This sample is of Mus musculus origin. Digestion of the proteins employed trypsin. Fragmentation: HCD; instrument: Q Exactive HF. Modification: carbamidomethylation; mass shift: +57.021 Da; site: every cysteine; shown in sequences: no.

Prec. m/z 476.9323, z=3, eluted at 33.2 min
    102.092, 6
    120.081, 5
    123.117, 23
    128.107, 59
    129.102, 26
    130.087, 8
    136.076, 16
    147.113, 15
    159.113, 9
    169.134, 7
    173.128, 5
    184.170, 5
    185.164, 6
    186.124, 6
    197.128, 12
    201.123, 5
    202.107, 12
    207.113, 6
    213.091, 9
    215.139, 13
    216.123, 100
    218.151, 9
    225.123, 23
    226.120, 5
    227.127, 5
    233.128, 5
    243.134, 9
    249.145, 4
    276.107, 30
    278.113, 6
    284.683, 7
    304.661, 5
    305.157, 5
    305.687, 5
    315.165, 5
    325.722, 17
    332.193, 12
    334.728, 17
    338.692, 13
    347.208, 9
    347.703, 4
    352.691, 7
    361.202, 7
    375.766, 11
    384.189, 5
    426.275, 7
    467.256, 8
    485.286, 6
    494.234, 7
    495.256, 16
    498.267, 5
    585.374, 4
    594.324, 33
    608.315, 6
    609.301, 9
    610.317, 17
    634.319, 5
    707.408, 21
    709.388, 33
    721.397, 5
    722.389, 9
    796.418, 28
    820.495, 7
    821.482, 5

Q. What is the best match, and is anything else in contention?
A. [-17.0265]-QGKSPQLLVYNAK (0.99)

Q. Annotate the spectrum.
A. 594.32 -> y5 | 129.10 -> y1-H2O | 707.41 -> y6 | 495.26 -> y4 | 136.08 -> imm(Y) | 147.11 -> y1 | 332.19 -> y3 | 609.30 -> b6 | 722.39 -> b7 | 218.15 -> y2 | 130.09 -> y1-NH3 | 820.50 -> y7 | 352.69 -> b7-H2O²⁺ | 384.19 -> b4 | 201.12 -> y2-NH3 | 305.16 -> b6²⁺ | 315.17 -> y3-NH3

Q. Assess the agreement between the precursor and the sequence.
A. Theoretical m/z = 476.9330, thus error = -1.5 ppm.